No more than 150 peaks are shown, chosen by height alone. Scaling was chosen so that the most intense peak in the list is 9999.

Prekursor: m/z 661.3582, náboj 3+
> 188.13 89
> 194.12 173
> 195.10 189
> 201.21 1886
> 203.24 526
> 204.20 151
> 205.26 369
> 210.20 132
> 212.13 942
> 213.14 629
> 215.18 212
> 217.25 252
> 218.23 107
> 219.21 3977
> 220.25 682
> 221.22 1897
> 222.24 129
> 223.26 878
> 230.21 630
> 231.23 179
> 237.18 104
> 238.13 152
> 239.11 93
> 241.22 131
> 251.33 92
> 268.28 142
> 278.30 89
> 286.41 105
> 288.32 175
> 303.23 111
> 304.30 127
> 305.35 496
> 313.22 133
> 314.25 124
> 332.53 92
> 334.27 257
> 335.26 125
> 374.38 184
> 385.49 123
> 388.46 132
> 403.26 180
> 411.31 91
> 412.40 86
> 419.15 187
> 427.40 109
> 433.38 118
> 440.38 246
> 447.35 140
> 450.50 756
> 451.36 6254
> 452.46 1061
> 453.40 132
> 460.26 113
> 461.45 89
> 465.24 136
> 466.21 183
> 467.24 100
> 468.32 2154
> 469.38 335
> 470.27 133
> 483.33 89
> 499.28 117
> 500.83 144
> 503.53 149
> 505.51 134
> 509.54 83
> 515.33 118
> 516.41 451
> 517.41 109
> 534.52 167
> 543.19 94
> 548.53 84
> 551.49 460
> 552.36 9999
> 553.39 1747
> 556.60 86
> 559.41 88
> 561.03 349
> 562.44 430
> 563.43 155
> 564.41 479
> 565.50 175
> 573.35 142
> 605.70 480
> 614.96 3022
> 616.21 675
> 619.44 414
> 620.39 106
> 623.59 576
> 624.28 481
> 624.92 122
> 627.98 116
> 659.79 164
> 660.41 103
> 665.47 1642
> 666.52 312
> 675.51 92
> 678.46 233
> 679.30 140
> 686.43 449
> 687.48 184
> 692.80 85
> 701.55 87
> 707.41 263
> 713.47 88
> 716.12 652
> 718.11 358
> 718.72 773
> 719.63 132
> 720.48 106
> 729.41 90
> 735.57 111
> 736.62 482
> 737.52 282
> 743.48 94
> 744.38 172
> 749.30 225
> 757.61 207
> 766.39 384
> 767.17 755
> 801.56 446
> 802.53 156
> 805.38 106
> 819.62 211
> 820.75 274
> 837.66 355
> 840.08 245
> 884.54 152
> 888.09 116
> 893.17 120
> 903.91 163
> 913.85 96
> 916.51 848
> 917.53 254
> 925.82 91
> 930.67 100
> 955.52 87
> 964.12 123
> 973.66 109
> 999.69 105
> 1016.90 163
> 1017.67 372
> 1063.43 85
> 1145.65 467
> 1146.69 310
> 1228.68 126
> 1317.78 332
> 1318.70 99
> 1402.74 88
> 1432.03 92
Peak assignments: y1 at 451.36 | y2 at 552.36 | y3 at 665.47 | y4 at 736.62 | y5 at 837.66 | b1 at 468.32 | b3 at 686.43 | b4 at 801.56 | b5 at 916.51 | b7 at 1145.65 | b9 at 1317.78 | b10 2+ at 716.12 | b11 2+ at 766.39 | y5-H2O at 819.62 | b7-H2O 2+ at 564.41 | b8-H2O 2+ at 614.96 | a1 at 440.38 | y1 M+1 at 452.46 | b1 M+1 at 469.38 | y2 M+1 at 553.39 | y3 M+1 at 666.52 | b3 M+1 at 687.48 | y4 M+1 at 737.52 | b4 M+1 at 802.53 | b5 M+1 at 917.53 | b7 M+1 at 1146.69 | b9 M+1 at 1318.70
Suggested sequence: [iTRAQ8plex]-YFADDTQTALTK[iTRAQ8plex] 99%
Modified residues: an iTRAQ 8-plex tag on the N-terminus and an iTRAQ 8-plex tag on K12
Bond coverage: 9 of 11
Neutral mass: 1981.053 Da
Order not fixed by the main ion series: F2-A3, T6-Q7

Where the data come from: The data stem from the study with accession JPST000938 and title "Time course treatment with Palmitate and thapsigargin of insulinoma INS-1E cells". Taxonomy: Rattus rattus. Sample conditions: material: INS-1E insulinoma cells; strain: INS-1E. The protease used was trypsin. Instrument used: LTQ Orbitrap Velos. Fragmentation used: CID. Expect fragment mass errors of up to 0.5 m/z.